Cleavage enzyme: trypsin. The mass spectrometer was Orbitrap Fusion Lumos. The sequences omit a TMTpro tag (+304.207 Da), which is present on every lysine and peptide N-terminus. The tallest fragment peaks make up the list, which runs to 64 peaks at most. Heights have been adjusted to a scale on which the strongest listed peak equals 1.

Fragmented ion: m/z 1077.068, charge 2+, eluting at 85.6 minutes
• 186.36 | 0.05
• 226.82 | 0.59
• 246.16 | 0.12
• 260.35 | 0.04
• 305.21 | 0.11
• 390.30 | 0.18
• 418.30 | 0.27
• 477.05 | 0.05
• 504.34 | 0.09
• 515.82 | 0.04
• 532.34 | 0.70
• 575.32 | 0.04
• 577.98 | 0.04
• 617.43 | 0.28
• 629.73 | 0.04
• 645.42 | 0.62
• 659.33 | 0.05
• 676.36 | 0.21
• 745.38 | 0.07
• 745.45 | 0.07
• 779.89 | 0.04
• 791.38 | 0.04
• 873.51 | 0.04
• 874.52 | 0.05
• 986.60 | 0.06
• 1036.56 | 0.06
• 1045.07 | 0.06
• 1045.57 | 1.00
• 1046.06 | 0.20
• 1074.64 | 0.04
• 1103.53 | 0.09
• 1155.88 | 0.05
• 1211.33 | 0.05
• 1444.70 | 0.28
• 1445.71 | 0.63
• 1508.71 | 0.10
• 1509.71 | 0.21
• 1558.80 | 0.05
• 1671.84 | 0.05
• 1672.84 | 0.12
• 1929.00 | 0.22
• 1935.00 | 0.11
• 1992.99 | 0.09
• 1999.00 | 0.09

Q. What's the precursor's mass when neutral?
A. First m/z − 1.00728, then × 2: 2152.121 Da.

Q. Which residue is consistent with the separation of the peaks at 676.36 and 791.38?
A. Difference 115.02, in line with aspartate (D) (residue mass 115.03).

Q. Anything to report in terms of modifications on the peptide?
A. Yes, report oxidation on M10.

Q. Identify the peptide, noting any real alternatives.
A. LNIPMLSAAM(ox)DTVTEAR
How sure: 98%

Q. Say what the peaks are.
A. y2 = 246.16; cleaved tag = 305.21; a1 = 390.30; b1 = 418.30; a2 = 504.34; b2 = 532.34; y5 = 575.32; a3 = 617.43; b3 = 645.42; y6-NH3 = 659.33; y6 = 676.36; y7 = 791.38; b6 = 986.60; p-CH4SO 2+ = 1045.07; y11-CH4SO = 1103.53; y14-CH4SO = 1444.70; y14 = 1508.71; y16-CH4SO = 1671.84

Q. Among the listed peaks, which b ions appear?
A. b1, b2, b3 and b6.

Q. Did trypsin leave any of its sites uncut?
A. No, none.